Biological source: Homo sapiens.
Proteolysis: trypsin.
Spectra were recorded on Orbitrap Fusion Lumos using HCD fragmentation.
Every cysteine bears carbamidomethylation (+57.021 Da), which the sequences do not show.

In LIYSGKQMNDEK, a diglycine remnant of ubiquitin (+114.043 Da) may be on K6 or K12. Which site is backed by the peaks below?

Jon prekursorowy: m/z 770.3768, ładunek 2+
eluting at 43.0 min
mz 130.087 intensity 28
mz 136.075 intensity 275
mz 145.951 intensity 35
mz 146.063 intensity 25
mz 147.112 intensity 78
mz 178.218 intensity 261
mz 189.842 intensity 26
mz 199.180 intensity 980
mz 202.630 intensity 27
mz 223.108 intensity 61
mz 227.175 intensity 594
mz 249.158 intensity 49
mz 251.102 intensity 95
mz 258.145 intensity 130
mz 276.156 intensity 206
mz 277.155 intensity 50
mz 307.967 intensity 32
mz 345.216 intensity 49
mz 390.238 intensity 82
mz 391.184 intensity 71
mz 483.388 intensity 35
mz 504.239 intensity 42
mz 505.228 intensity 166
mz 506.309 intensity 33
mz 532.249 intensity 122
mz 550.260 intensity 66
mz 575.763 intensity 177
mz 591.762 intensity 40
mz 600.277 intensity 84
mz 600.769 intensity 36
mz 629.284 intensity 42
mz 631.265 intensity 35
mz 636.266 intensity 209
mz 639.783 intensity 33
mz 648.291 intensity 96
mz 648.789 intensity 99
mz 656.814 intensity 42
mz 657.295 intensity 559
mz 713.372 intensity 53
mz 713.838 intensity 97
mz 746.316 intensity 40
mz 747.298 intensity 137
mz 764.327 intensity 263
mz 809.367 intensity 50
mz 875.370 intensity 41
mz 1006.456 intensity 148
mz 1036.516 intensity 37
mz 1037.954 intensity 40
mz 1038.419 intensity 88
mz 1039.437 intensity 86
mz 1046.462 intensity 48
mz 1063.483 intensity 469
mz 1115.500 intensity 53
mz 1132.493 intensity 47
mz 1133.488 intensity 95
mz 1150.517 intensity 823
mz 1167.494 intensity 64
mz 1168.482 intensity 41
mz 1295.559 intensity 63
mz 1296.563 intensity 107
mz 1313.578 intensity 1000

There is a fit between y2 at 276.156, y5 at 636.266 and y6 at 764.327 and K6, and none between y2 at 276.156, y5 at 636.266 and y6 at 764.327 and K12. K6 bears the modification, and the peptide is LIYSGK[GG]QMNDEK.

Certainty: 0.99
What each peak is:
  130.087 y1-NH3
  136.075 Imm-Y
  147.112 y1
  199.180 a2
  223.108 int YS-CO
  227.175 b2
  251.102 int YS
  258.145 y2-H2O
  276.156 y2
  277.155 int IY
  390.238 b3
  391.184 y3
  505.228 y4
  532.249 y8²⁺
  550.260 int YSGK[GG]
  575.763 y9²⁺
  636.266 y5
  648.291 y10-H2O²⁺
  648.789 y10-NH3²⁺
  657.295 y10²⁺
  713.838 y11²⁺
  746.316 y6-H2O
  747.298 y6-NH3
  764.327 y6
  1006.456 y7
  1046.462 y8-NH3
  1063.483 y8
  1132.493 y9-H2O
  1133.488 y9-NH3
  1150.517 y9
  1295.559 y10-H2O
  1296.563 y10-NH3
  1313.578 y10